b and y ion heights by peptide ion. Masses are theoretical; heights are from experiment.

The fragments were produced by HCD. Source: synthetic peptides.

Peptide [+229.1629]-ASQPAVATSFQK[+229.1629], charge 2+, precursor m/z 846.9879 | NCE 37
* [516.2979] 100 b3
* [1177.6779] 56 y9
* [388.2393] 55 b2
* [301.2073] 43 b1
* [376.2757] 43 y1
* [910.5195] 42 y6
* [684.3878] 40 b5
* [783.4562] 34 b6
* [839.4824] 29 y5
* [504.3343] 27 y2
* [738.4348] 27 y4
* [651.4027] 22 y3
* [854.4933] 20 b7
* [1009.5880] 15 y7
* [955.5410] 9 b8
* [1392.7684] 9 y11
* [613.3507] 8 b4
* [1080.6251] 8 y8
* [1042.5730] 6 b9
* [1189.6415] 4 b10
* [1317.7001] 4 b11
* [1305.7365] 3 y10
* [589.3425] 2 y9(2+)

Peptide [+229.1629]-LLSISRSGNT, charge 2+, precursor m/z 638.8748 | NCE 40
* [543.3704] 100 b3
* [343.2543] 89 b1
* [456.3383] 50 b2
* [934.4952] 43 y9
* [656.4544] 42 b4
* [821.4112] 34 y8
* [743.4865] 31 b5
* [579.3456] 21 b9(2+)
* [450.2974] 15 b6(2+)
* [522.3242] 8 b8(2+)
* [734.3792] 7 y7
* [120.0655] 6 y1
* [621.2951] 6 y6
* [234.1084] 4 y2
* [378.1619] 4 y4

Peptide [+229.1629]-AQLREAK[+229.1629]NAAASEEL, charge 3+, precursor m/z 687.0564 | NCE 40
* [132.1019] 100 y1
* [756.4565] 74 b10(2+)
* [429.2659] 65 b2
* [720.9380] 53 b9(2+)
* [301.2073] 52 b1
* [685.4194] 41 b8(2+)
* [791.9751] 41 b11(2+)
* [349.7292] 29 b4(2+)
* [542.3500] 29 b3
* [835.4911] 29 b12(2+)
* [827.4937] 21 b5
* [900.0125] 21 b13(2+)
* [261.1445] 12 y2
* [414.2505] 12 b5(2+)
* [898.5308] 10 b6
* [449.7690] 5 b6(2+)
* [964.5337] 5 b14(2+)
* [390.1871] 3 y3
* [581.3193] 3 y9(2+)

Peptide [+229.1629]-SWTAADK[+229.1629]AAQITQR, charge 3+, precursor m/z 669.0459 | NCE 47
* [175.1190] 100 y1
* [317.2022] 97 b1
* [503.2816] 36 b2
* [604.3292] 36 b3
* [861.4304] 31 b6
* [645.3679] 28 y5
* [675.3663] 27 b4
* [609.8478] 24 b7(2+)
* [303.1775] 18 y2
* [404.2252] 17 y3
* [787.4421] 16 y7
* [716.4050] 15 y6
* [746.4034] 15 b5
* [680.8849] 11 b9(2+)
* [572.8536] 8 y8(2+)
* [517.3093] 7 y4
* [744.9142] 5 b10(2+)
* [1144.7000] 3 y8

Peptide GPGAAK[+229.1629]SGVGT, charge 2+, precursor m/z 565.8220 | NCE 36
* [848.5039] 100 y7
* [976.5625] 84 y9
* [212.1030] 78 b3
* [155.0815] 75 b2
* [777.4668] 70 y6
* [283.1401] 61 b4
* [711.4351] 53 b6
* [477.7821] 50 b9(2+)
* [537.3113] 41 y10(2+)
* [356.2212] 30 b6(2+)
* [428.2479] 22 b8(2+)
* [177.0870] 21 y2
* [354.1772] 21 b5
* [855.4886] 21 b8
* [919.5410] 21 y8
* [399.7372] 18 b7(2+)
* [506.2929] 18 b10(2+)
* [460.2741] 15 y8(2+)
* [798.4671] 15 b7
* [120.0655] 9 y1
* [954.5570] 9 b9
* [420.2089] 6 y5
* [276.1554] 4 y3
* [488.7849] 3 y9(2+)

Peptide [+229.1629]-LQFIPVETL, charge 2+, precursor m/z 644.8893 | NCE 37
* [618.3813] 100 b3
* [731.4653] 99 b4
* [471.3128] 33 b2
* [233.1496] 26 y2
* [927.5865] 14 b6
* [132.1019] 13 y1
* [343.2543] 8 b1
* [1056.6292] 8 b7
* [558.3134] 5 y5
* [828.5181] 5 b5
* [362.1922] 1 y3

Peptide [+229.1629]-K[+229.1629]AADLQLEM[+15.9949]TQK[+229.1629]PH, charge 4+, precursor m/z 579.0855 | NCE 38
* [543.3396] 100 b6(2+)
* [422.7683] 83 b4(2+)
* [156.0768] 48 y1
* [253.1295] 44 y2
* [599.8817] 33 b7(2+)
* [664.4030] 31 b8(2+)
* [479.3103] 30 b5(2+)
* [844.5293] 7 b4
* [610.3874] 5 y3
* [365.2548] 4 b3(2+)
* [738.4460] 4 y4
* [839.4937] 4 y5
* [1085.6719] 4 b6
* [294.2177] 3 b1(2+)
* [329.7362] 3 b2(2+)
* [687.7375] 3 b12(3+)
* [957.6133] 3 b5
* [420.2505] 2 y5(2+)
* [737.9207] 2 b9(2+)
* [305.6974] 1 y3(2+)
* [369.7266] 1 y4(2+)
* [788.4445] 1 b10(2+)

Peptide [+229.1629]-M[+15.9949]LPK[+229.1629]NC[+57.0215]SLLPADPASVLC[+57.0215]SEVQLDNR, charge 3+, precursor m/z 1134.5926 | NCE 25
* [907.9991] 100 b12(2+)
* [766.4407] 77 b9(2+)
* [1587.7795] 33 y14
* [935.9518] 19 y17(2+)
* [289.1619] 14 y2
* [709.8986] 13 b8(2+)
* [1870.8964] 10 y17
* [1233.5892] 9 y10
* [1141.6362] 8 b17(2+)
* [1531.8740] 8 b9
* [1557.3079] 8 b24(2+)
* [794.3934] 6 y14(2+)
* [1085.0942] 6 b16(2+)
* [850.4856] 5 b11(2+)
* [992.0440] 5 b14(2+)
* [1120.5051] 5 y9
* [744.3999] 4 y6
* [960.4745] 4 y8
* [1379.2231] 4 b21(2+)
* [404.1888] 3 y3
* [490.2897] 3 b2
* [517.2729] 3 y4
* [645.3315] 3 y5
* [814.9670] 3 b10(2+)
* [1035.5601] 3 b15(2+)
* [1221.6516] 3 b18(2+)
* [1332.6576] 3 y11
* [1419.6897] 3 y12
* [1456.7440] 3 y24(2+)
* [1490.7268] 3 y13
* [1702.8065] 3 y15
* [377.2056] 1 b1
* [609.8406] 1 b6(2+)
* [653.3566] 1 b7(2+)
* [873.4424] 1 y7
* [956.5255] 1 b13(2+)
* [1513.2860] 1 y25(2+)

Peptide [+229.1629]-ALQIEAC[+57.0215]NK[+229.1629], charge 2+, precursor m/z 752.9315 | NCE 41
* [301.2073] 100 b1
* [542.3500] 91 b3
* [414.2914] 61 b2
* [376.2757] 40 y1
* [784.4766] 27 b5
* [721.3864] 23 y4
* [650.3493] 22 y3
* [655.4340] 20 b4
* [490.3187] 16 y2
* [850.4290] 15 y5
* [963.5131] 8 y6
* [855.5137] 7 b6
* [1015.5444] 3 b7
* [1091.5717] 3 y7
* [1204.6558] 3 y8

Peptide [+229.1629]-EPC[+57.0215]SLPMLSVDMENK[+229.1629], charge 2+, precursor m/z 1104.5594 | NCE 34
* [359.2128] 100 b1
* [1392.7064] 83 y10
* [816.4123] 66 b5
* [750.4017] 48 y4
* [703.3282] 35 b4
* [1051.5292] 32 y7
* [376.2757] 25 y1
* [490.3187] 25 y2
* [925.4566] 18 y14(2+)
* [865.4287] 16 y5
* [1458.7170] 16 b11
* [1157.5896] 13 b8
* [1164.6132] 13 y8
* [619.3613] 12 y3
* [964.4971] 11 y6
* [1044.5056] 9 b7
* [616.2962] 7 b3
* [1244.6217] 7 b9
* [696.8569] 6 y10(2+)
* [1849.9059] 6 y14
* [1592.8225] 5 y12
* [456.2656] 4 b2